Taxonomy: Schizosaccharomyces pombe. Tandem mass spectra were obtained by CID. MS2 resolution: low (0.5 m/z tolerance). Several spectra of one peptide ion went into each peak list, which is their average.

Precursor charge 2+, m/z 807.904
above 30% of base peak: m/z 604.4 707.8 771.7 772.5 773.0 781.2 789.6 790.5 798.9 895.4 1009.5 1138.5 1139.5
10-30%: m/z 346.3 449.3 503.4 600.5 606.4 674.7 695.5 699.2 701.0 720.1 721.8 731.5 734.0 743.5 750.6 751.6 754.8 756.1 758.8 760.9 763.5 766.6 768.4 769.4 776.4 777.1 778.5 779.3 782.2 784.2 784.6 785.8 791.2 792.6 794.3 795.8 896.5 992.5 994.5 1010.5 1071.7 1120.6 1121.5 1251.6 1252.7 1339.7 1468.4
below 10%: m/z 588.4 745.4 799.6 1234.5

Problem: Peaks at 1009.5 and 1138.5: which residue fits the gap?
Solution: Observed 129.0, residue mass 129.0, matched to glutamate (E).

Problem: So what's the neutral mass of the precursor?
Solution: Mass (neutral) 1613.793 Da, computed as (m/z − 1.00728) × 2.

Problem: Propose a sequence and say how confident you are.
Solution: LSYIENSGFTNLEK (firm, 99%)

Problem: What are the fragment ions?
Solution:
* 449.3 = a_4+
* 503.4 = y_4+
* 604.4 = y_5+
* 606.4 = b_5+
* 707.8 = y_12++
* 751.6 = y_13++
* 798.9 = precursor-H2O++
* 895.4 = y_8+
* 896.5 = y_8+ isotope
* 992.5 = y_9-NH3+
* 994.5 = b_9-NH3+
* 1009.5 = y_9+
* 1010.5 = y_9+ isotope
* 1121.5 = y_10-NH3+
* 1138.5 = y_10+
* 1139.5 = y_10+ isotope
* 1251.6 = y_11+
* 1252.7 = y_11+ isotope
* 1339.7 = b_12+

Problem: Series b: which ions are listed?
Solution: b5 and b12.

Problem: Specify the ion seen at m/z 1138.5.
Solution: The signal at m/z 1138.5 is annotated y_10+: the last 10 residues (ENSGFTNLEK), charge 1+.

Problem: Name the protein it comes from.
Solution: Uncharacterized protein CC285.14 (SPCC285.14, O74501), residues 726 to 739.

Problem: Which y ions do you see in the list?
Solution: y4, y5, y8, y9, y10, y11, y12 and y13.